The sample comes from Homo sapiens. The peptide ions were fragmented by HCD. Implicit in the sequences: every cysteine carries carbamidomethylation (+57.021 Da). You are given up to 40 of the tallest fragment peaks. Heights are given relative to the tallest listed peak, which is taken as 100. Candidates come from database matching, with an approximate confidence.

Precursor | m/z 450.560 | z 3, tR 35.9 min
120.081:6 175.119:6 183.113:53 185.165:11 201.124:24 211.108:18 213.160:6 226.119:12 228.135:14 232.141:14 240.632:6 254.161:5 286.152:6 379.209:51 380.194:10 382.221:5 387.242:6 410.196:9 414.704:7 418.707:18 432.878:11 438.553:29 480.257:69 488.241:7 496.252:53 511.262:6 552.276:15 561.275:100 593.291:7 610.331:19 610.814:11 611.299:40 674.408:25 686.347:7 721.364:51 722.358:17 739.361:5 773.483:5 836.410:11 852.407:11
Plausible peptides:
* Q[Deamidated]VERPQMTFGR: 95%
Mods: deamidation on Q1
Chemical formula: C57H92N18O18S
Explained intensity: 71%
Cleavages seen: 8 of 10
Precursor neutral mass: 1348.658 Da
Annotated peaks: 175.119 -> y1+, 232.141 -> y2+, 379.209 -> y3+, 480.257 -> y4+, 240.632 -> y4++, 611.299 -> y5+, 836.410 -> y7+, 418.707 -> y7++, 561.275 -> y9++, 610.814 -> y10++, 593.291 -> y5-H2O+, 410.196 -> y7-NH3++, 488.241 -> y8-NH3++, 552.276 -> y9-H2O++, 211.108 -> b2-H2O+, 496.252 -> b4-H2O+, 721.364 -> b6-H2O+, 852.407 -> b7-H2O+, 201.124 -> a2+, 226.119 -> internal PQ, 254.161 -> internal RP, 286.152 -> internal ER, 382.221 -> internal RPQ, 511.262 -> internal ERPQ, 120.081 -> F immonium